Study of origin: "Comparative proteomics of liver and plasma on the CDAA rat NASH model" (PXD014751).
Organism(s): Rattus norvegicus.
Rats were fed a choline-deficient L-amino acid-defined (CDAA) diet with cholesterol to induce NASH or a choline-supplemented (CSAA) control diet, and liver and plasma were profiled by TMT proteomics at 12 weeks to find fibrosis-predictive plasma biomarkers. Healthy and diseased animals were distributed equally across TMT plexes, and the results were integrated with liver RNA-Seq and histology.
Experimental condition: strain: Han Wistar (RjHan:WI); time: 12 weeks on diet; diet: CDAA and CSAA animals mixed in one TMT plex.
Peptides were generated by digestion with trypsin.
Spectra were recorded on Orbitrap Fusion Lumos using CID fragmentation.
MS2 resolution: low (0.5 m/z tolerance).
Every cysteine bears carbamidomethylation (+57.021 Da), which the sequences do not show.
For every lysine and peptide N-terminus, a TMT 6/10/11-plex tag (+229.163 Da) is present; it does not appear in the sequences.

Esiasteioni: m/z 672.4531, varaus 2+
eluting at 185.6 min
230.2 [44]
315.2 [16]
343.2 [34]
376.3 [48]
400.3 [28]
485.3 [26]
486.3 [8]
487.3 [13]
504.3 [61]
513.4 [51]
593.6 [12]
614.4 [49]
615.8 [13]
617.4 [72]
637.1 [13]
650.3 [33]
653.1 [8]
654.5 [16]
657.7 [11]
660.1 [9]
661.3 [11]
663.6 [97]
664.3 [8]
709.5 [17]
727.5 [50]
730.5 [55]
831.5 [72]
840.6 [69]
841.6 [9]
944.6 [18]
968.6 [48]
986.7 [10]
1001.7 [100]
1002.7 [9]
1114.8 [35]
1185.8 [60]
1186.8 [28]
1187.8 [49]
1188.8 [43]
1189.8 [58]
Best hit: LGLTLLQK (0.99)
Modifications: only the fixed ones
Theoretical neutral mass: 1342.8954 Da
Matched intensity: 67%
Bonds covered: 7 of 7
Source protein: Lactoylglutathione lyase (Glo1, Q6P7Q4)
Position in protein: 53-60
Taxon: Rattus norvegicus
Observed mass: 1342.892 Da
Order not fixed by the main ion series: none
Matched peaks:
m/z 1001.7: y(7)+
m/z 663.6: parent-H2O++
m/z 617.4: y(3)+
m/z 831.5: y(5)+
m/z 840.6: b(6)+
m/z 504.3: y(2)+
m/z 730.5: y(4)+
m/z 513.4: b(3)+
m/z 727.5: b(5)+
m/z 614.4: b(4)+
m/z 968.6: b(7)+
m/z 376.3: y(1)+
m/z 343.2: b(1)+
m/z 400.3: b(2)+
m/z 485.3: a(3)+
m/z 944.6: y(6)+
m/z 709.5: b(5)-H2O+
m/z 315.2: a(1)+
m/z 487.3: y(2)-NH3+
m/z 841.6: b(6)+ 13C
m/z 1002.7: y(7)+ 13C